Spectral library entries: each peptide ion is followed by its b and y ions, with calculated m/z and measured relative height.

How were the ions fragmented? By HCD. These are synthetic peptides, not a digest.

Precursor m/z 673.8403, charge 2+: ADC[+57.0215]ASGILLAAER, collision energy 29
1) 175.119;15 [y1]
2) 187.071;6 [b2]
3) 304.162;7 [y2]
4) 347.102;31 [b3]
5) 375.199;18 [y3]
6) 418.139;7 [b4]
7) 446.236;35 [y4]
8) 505.171;4 [b5]
9) 559.320;35 [y5]
10) 562.193;5 [b6]
11) 580.808;6 [y11++]
12) 672.404;69 [y6]
13) 675.277;9 [b7]
14) 785.488;18 [y7]
15) 788.361;5 [b8]
16) 842.509;60 [y8]
17) 901.445;4 [b9]
18) 929.541;100 [y9]
19) 1000.579;44 [y10]
20) 1160.609;6 [y11]

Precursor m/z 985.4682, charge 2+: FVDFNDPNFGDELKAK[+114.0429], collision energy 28
1) 247.144;13 [b2]
2) 261.156;17 [y1]
3) 332.193;21 [y2]
4) 362.171;37 [b3]
5) 460.288;22 [y3]
6) 509.239;6 [b4]
7) 573.372;11 [y4]
8) 616.817;14 [y10++]
9) 623.282;6 [b5]
10) 674.331;2 [y11++]
11) 702.414;9 [y5]
12) 731.352;4 [y12++]
13) 738.309;26 [b6]
14) 804.886;8 [y13++]
15) 817.441;6 [y6]
16) 862.400;13 [y14++]
17) 874.463;29 [y7]
18) 911.934;3 [y15++]
19) 949.405;3 [b8]
20) 1021.531;13 [y8]
21) 1096.473;4 [b9]
22) 1135.574;9 [y9]
23) 1232.627;100 [y10]
24) 1268.522;2 [b11]
25) 1347.654;22 [y11]
26) 1397.564;2 [b12]
27) 1461.697;14 [y12]
28) 1510.649;2 [b13]
29) 1608.765;3 [y13]
30) 1638.743;2 [b14]
31) 1709.781;3 [b15]
32) 1723.792;6 [y14]

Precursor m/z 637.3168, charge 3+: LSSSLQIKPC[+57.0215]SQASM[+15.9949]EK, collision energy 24
1) 147.113;3 [y1]
2) 201.123;28 [b2]
3) 288.155;2 [b3]
4) 375.187;6 [b4]
5) 488.271;5 [b5]
6) 510.223;3 [y4]
7) 527.221;14 [y9++]
8) 581.260;5 [y5]
9) 591.268;31 [y10++]
10) 616.330;9 [b6]
11) 647.810;36 [y11++]
12) 709.319;1 [y6]
13) 711.839;52 [y12++]
14) 729.414;3 [b7]
15) 768.381;29 [y13++]
16) 796.351;2 [y7]
17) 811.897;31 [y14++]
18) 855.413;100 [y15++]
19) 898.930;62 [y16++]
20) 1053.434;16 [y9]
21) 1181.529;3 [y10]

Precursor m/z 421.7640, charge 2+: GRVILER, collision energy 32
1) 175.119;100 [y1]
2) 214.130;20 [b2]
3) 265.668;1 [y4++]
4) 304.162;11 [y2]
5) 313.198;8 [b3]
6) 393.253;4 [y6++]
7) 417.246;46 [y3]
8) 426.282;35 [b4]
9) 530.330;68 [y4]
10) 539.366;45 [b5]
11) 629.398;78 [y5]
12) 668.409;58 [b6]

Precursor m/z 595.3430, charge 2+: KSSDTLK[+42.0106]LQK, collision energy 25
1) 147.113;20 [y1]
2) 216.134;10 [b2]
3) 275.171;8 [y2]
4) 388.255;12 [y3]
5) 401.719;9 [b7++]
6) 418.193;16 [b4]
7) 458.261;3 [b8++]
8) 558.361;10 [y4]
9) 632.325;9 [b6]
10) 671.445;4 [y5]
11) 772.493;24 [y6]
12) 802.430;16 [b7]
13) 887.520;7 [y7]
14) 915.515;18 [b8]
15) 974.552;31 [y8]
16) 1043.573;26 [b9]
17) 1061.584;100 [y9]